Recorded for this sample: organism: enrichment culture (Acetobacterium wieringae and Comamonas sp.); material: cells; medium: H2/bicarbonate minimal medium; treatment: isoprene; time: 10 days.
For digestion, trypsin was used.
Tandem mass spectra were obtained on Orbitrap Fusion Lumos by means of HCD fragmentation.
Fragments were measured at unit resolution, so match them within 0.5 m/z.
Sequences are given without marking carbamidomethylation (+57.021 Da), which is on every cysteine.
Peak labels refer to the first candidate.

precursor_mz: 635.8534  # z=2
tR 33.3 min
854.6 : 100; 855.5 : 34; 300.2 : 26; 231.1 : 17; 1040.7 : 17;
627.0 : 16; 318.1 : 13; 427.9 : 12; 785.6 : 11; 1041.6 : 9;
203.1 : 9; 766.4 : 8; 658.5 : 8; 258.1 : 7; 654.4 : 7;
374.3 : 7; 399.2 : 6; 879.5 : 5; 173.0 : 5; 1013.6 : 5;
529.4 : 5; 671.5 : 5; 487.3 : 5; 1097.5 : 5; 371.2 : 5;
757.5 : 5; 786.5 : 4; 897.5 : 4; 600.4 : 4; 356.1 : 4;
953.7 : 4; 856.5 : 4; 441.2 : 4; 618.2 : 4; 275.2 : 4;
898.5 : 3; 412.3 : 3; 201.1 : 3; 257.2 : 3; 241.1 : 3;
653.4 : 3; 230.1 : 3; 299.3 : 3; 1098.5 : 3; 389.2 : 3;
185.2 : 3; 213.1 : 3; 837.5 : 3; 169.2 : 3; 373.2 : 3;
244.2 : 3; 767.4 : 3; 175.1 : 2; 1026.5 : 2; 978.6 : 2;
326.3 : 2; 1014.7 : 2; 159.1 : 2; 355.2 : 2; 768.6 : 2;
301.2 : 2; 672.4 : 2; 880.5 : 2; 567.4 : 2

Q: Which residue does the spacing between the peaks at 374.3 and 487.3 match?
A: They sit 113.0 apart, and that matches leucine or isoleucine (L/I) (residue mass 113.1).

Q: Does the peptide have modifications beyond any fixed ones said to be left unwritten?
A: Negative.

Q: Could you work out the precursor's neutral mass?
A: A neutral mass of 1269.692 Da follows from (m/z − 1.00728) × 2.

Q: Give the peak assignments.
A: y2 (275.2) | y3 (374.3) | y4 (487.3) | y6 (671.5) | y7 (785.6) | y9 (1013.6) | b3 (373.2) | b8 (897.5) | y2-H2O (257.2) | b2-NH3 (241.1) | b3-H2O (355.2) | b3-NH3 (356.1) | b6-H2O (653.4) | b7-H2O (766.4) | b8-H2O (879.5) | b9-H2O (978.6) | a2 (230.1) | precursor-H2O(2+) (627.0) | y6+i (672.4) | y7+i (786.5) | y9+i (1014.7)

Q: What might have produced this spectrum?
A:
- QEDINALLVQK	secure

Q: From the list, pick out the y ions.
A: y2, y3, y4, y6, y7 and y9.